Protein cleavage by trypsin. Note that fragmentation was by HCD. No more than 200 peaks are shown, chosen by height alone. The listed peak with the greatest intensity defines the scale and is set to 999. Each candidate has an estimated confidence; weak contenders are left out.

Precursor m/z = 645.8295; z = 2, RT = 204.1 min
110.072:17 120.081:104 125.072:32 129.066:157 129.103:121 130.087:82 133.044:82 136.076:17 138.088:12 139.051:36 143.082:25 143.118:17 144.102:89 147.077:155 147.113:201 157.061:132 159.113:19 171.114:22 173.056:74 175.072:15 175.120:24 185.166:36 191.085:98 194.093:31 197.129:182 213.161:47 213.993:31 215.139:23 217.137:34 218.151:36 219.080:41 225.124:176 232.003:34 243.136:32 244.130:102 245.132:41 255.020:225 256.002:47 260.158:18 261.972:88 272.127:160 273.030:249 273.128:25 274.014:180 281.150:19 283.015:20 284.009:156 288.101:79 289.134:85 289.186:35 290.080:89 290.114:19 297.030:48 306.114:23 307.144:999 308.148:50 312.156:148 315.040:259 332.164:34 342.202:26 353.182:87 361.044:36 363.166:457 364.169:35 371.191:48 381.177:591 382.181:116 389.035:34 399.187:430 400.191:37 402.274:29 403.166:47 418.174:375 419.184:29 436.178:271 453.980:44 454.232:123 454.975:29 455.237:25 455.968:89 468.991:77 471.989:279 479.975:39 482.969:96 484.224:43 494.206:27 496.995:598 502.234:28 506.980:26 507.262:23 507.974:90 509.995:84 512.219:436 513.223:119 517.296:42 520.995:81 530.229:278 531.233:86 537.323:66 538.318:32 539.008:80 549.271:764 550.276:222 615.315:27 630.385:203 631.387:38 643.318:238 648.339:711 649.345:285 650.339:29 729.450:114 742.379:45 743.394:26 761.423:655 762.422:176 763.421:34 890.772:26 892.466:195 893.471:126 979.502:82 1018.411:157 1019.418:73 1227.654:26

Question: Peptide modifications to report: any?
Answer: Yes, the peptide is modified: cyclisation to pyroglutamate on the N-terminus and carbamidomethylation on C10.

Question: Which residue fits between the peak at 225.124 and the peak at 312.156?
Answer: The residue matching the gap of 87.032 is serine (S), residue mass 87.032.

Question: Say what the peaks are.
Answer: 147.113 y1 +K, 307.144 y2 +C(cam), 549.271 y4 +LE, 648.339 y5 +V, 761.423 y6 +L, 892.466 y7 +M, 979.502 y8 +S, 225.124 b2 +(pyro)-QL, 312.156 b3 +S, 399.187 b4 +S, 530.229 b5 +M, 643.318 b6 +L, 742.379 b7 +V, 129.103 y1-H2O, 130.087 y1-NH3, 289.134 y2-H2O, 290.114 y2-NH3, 418.174 y3-H2O, 381.177 b4-H2O, 512.219 b5-H2O, 197.129 a2, 371.191 a4, 502.234 a5, 615.315 a6, 147.077 int(SS-CO), 157.061 int(SS-H2O), 175.072 int(SS), 185.166 int(LV-CO), 191.085 int(SM-CO), 213.161 int(LV), 215.139 int(LE-CO), 217.137 int(ML-CO), 219.080 int(SM), 243.136 int(LE), 245.132 int(ML), 288.101 int(SSM-H2O), 290.080 int(EC(cam)), 306.114 int(SSM), 332.164 int(SML), 342.202 int(VLE), 403.166 int(LEC(cam)), 133.044 immonium C(cam), 308.148 y2 M+1, 382.181 b4-H2O M+1, 400.191 b4 M+1, 513.223 b5-H2O M+1, 531.233 b5 M+1, 550.276 y4 M+1, 649.345 y5 M+1, 762.422 y6 M+1, 763.421 y6 M+2, 893.471 y7 M+1

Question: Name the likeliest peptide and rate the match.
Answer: (pyro)-QLSSMLVLEC(cam)K
ID confidence: very strong

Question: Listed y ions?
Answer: y1, y2, y4, y5, y6, y7 and y8.

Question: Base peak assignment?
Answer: m/z 307.144 is due to y2, that is, the last 2 residues (CK), charge 1+.

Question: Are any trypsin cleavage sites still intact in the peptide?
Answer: Count: 0.